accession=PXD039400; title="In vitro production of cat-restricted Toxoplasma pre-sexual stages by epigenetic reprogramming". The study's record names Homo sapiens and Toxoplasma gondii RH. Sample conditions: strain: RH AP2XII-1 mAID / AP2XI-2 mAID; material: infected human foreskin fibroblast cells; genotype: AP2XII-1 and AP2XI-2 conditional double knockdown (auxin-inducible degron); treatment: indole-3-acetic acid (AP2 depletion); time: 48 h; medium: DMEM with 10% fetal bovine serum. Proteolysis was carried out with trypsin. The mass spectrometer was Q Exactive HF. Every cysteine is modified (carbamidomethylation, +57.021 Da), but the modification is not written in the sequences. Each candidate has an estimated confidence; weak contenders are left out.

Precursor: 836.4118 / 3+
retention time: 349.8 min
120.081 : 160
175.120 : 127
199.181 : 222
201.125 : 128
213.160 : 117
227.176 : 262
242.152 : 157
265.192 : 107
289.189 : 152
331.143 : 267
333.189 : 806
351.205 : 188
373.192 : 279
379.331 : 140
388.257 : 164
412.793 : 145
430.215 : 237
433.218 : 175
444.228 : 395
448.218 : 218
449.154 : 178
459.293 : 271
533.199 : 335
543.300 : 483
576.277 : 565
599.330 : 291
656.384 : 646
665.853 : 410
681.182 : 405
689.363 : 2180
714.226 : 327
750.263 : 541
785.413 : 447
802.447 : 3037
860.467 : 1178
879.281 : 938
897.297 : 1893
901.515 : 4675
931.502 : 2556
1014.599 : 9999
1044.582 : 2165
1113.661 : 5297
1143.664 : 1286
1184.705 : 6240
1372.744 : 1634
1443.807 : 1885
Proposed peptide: EDAM[+15.9949]DTAM[+15.9949]PALSVVLACIQAVAAK [good, 90%]
Mods: oxidation on M4 and oxidation on M8; Molecular formula: C105H179N27O37S3; Calculated mass: 2506.2117 Da; Matched intensity: 23%; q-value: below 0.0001; Taxon: Toxoplasma gondii; Precursor neutral mass: 2506.214 Da; Order not fixed by the main ion series: E1-A7, P9-V13, C17-Q19, A22-K24
Peaks accounted for:
y2-NH3 201.13
AVA internal 242.15
y3 289.19
y4 388.26
VLAC internal 444.23
y5 459.29
y13-H2O(2+) 656.38
b7 750.26
y8 860.47
b8-H2O 879.28
b8 897.30
y9 931.50
y10 1044.58
y11 1143.66
Likely co-fragmented peptide: LLAGMAVLVLLQDGTR, charge 2, m/z 835.49; its peaks: y1 175.12, b2 227.18, y3 333.19, y4 448.22, y5 576.28, y6 689.36, y7 802.45, y8 901.52, y9 1014.60, y10 1113.66, y11 1184.71, y14 1443.81